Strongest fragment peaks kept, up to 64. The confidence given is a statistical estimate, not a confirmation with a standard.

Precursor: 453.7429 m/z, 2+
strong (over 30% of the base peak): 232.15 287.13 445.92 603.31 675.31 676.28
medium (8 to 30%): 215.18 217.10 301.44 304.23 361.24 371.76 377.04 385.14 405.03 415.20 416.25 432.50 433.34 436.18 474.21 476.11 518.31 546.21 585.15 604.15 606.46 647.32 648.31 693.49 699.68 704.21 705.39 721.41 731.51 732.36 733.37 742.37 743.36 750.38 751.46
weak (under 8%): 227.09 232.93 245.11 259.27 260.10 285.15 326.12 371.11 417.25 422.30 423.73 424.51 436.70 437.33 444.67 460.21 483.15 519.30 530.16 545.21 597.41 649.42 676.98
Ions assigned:
| m/z | ion |
|---|---|
| 232.15 | y2 |
| 287.13 | b2-NH3 |
| 304.23 | b2 |
| 361.24 | y3 |
| 415.20 | b3-H2O |
| 416.25 | b3-NH3 |
| 417.25 | b3-NH3 iso1 |
| 433.34 | b3 |
| 474.21 | y4 |
| 546.21 | b4 |
| 603.31 | y5 |
| 604.15 | y5 iso1 |
| 675.31 | b5 |
| 732.36 | b6 |
| 733.37 | b6 iso1 |
| 742.37 | y6-NH3 |
Sequence: FREIEGR 99%
Modifications: none
Chemical formula: C39H63N13O12
Calculated monoisotopic mass: 905.4719 Da
Precursor error: -0.7 ppm
Share of listed intensity explained: 49%
Cleavages seen: 5 of 6
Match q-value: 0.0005
Observed mass: 905.471 Da
Stretches of unproven order: F1-R2

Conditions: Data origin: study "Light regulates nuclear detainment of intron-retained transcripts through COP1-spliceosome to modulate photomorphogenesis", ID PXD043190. This sample is of Arabidopsis thaliana origin. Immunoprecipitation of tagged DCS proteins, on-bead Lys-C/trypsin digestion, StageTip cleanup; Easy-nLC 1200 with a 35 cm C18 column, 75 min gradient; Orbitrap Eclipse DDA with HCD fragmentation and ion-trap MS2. Conditions of this sample: genotype: DCS5 overexpression (YFP tag); treatment: immunoprecipitation bait DCS5 (YFP tag). The peptides come from proteins digested with trypsin. Fragmented using HCD. Low-resolution MS/MS; allow 0.5 m/z on fragment masses.